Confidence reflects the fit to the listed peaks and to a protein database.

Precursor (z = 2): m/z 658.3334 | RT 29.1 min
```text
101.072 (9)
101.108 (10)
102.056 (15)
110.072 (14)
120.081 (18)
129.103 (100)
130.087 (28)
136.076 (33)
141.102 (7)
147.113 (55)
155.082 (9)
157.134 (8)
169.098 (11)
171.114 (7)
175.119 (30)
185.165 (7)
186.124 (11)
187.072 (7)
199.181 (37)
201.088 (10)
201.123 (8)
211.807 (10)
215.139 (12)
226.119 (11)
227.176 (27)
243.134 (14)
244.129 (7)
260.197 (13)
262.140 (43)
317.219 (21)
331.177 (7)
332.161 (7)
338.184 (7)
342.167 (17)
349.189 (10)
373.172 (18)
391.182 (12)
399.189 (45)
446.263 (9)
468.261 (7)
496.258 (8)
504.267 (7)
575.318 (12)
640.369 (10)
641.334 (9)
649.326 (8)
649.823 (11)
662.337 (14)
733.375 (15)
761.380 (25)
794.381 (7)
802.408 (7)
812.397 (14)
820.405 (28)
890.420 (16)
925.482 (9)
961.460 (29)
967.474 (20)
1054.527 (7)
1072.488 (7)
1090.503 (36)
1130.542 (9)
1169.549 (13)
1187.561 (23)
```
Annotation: 147.113 is y1, 262.140 is y2, 391.182 is y3, 504.267 is y4, 662.337 is y6, 733.375 is y7, 820.405 is y8, 967.474 is y9, 1130.542 is y10, 1187.561 is y11, 186.124 is b2, 349.189 is b3, 496.258 is b4, 812.397 is b8, 925.482 is b9, 1054.527 is b10, 1169.549 is b11, 129.103 is y1-H2O, 130.087 is y1-NH3, 244.129 is y2-H2O, 373.172 is y3-H2O, 169.098 is b2-NH3, 331.177 is b3-H2O, 332.161 is b3-NH3, 794.381 is b8-H2O, 101.108 is a1, 468.261 is a4, 649.326 is parent-H2O++, 649.823 is parent-NH3++, 215.139 is internal-TI, 243.134 is internal-IE, 102.056 is E immonium, 120.081 is F immonium, 136.076 is Y immonium
Rank 1: KGYFSAGTIEDK (confidence 99%)
Modifications: none
Molecular formula: C59H90N14O20
Precursor mass error: +5.1 ppm
Share of listed intensity explained: 57%
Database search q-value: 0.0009
Measured neutral mass: 1314.652 Da

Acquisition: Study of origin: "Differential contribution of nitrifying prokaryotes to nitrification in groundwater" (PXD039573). The proteins underwent trypsin digestion. Run on Q Exactive HF, fragmented with HCD.